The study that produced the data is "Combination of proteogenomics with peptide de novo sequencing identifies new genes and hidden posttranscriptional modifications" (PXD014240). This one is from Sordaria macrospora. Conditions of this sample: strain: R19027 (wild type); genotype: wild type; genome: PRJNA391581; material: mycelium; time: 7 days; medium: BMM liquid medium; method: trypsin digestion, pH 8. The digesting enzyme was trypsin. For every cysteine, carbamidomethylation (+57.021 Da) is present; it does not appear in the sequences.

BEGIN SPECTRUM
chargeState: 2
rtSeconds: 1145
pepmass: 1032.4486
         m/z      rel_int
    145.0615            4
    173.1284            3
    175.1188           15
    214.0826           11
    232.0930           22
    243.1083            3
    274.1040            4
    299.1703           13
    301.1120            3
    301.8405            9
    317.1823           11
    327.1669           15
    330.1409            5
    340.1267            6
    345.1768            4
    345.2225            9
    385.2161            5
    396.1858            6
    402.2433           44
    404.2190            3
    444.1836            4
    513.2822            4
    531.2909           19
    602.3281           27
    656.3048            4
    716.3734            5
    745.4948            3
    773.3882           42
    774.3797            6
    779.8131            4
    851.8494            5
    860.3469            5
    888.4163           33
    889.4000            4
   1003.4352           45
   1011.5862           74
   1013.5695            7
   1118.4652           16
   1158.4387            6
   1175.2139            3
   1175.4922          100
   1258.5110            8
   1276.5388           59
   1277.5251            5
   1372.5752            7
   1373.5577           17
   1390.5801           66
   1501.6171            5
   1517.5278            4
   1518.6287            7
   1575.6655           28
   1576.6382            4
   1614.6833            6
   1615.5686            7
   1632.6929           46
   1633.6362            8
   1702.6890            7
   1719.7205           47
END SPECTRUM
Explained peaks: b2 = 145.0615, y1 = 175.1188, b3-H2O = 214.0826, b3 = 232.0930, internal QN = 243.1083, internal TGD = 274.1040, a4 = 317.1823, b4-H2O = 327.1669, internal SGGQ = 330.1409, b4 = 345.1768, y3 = 345.2225, y4-NH3 = 385.2161, y4 = 402.2433, y5-H2O = 513.2822, y5 = 531.2909, y6 = 602.3281, b8-H2O = 656.3048, y7 = 716.3734, y8 = 773.3882, y16-NH3²⁺ = 779.8131, y18-NH3²⁺ = 851.8494, y18²⁺ = 860.3469, y9 = 888.4163, b10 = 889.4000, y10 = 1003.4352, y11 = 1118.4652, y12 = 1175.4922, y13-H2O = 1258.5110, y13 = 1276.5388, y14-H2O = 1372.5752, y14-NH3 = 1373.5577, y14 = 1390.5801, y15-NH3 = 1501.6171, y15 = 1518.6287, y16 = 1575.6655, y17-H2O = 1614.6833, y17 = 1632.6929, y18-NH3 = 1702.6890, y18 = 1719.7205
Match: SGSISGGQNTGDDN(+0.98)GNAEGGLR
Assignment confidence: high
Mods: deamidation on N14 | Elemental formula: C78H126N28O38 | Precursor mass error: +1.9 ppm | Explained intensity: 81% | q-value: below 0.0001